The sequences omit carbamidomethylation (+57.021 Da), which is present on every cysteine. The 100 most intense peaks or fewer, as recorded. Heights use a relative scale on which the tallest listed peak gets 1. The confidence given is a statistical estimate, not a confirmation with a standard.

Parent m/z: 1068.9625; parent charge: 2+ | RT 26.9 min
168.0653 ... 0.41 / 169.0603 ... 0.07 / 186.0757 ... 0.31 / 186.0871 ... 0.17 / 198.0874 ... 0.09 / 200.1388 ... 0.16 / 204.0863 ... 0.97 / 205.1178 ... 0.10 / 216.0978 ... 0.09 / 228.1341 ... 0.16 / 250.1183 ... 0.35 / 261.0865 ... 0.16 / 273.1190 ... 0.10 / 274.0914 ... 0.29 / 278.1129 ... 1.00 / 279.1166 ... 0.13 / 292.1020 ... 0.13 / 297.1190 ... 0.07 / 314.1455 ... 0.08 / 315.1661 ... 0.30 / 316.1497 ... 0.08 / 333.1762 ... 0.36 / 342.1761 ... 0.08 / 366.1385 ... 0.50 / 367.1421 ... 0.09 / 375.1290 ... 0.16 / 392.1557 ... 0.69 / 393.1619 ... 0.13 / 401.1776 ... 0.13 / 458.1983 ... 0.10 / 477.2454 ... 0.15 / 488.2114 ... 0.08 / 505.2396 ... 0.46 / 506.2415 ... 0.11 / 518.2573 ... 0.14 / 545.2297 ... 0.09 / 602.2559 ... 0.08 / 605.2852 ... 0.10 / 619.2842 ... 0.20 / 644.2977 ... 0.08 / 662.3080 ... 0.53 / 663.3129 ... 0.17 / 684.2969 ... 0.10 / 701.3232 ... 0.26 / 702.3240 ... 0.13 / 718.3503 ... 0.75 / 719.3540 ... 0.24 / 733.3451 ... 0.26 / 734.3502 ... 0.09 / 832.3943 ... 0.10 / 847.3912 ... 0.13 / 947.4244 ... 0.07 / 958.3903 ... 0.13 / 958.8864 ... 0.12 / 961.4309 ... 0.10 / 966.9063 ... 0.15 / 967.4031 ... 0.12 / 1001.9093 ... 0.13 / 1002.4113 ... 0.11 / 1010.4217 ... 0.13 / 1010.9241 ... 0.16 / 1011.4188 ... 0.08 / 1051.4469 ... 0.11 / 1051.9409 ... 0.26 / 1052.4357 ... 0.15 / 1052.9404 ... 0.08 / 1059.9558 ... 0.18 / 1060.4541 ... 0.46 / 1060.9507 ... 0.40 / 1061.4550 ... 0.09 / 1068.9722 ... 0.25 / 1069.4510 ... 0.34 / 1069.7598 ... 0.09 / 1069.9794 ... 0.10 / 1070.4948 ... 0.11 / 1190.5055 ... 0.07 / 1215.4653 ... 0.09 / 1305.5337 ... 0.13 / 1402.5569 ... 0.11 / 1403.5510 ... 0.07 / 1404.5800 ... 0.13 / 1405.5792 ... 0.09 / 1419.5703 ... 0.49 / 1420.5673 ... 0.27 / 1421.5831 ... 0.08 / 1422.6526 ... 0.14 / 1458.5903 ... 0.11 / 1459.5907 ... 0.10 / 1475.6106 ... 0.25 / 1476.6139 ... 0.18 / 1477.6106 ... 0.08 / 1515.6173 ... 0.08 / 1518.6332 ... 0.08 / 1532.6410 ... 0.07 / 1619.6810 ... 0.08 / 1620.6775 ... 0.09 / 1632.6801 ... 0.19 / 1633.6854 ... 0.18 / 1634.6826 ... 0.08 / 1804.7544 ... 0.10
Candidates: {"DNETDQGSNSEKVAEEAGEK": "uncertain"}
Observed mass: 2135.910 Da
Interpreted peaks: y3-H2O (315.1661); y3-NH3 (316.1497); y3 (333.1762); y6-H2O (644.2977); y6 (662.3080); y6 isotope (663.3129); y7 (733.3451); y7 isotope (734.3502); y8 (832.3943); parent-H2O++ (1059.9558); parent-NH3++ (1060.4541); parent-NH3++ isotope (1060.9507); parent-NH3++ 2nd isotope (1061.4550); b12 (1305.5337); b13 (1404.5800); b13 isotope (1405.5792); b14-NH3 (1458.5903); b14-NH3 isotope (1459.5907); b14 (1475.6106); b14 isotope (1476.6139); b14 2nd isotope (1477.6106); b17 (1804.7544)

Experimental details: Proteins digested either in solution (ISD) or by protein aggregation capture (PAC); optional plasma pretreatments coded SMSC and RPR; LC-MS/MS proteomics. Enzyme used for proteolysis: trypsin. Fragmentation technique: HCD.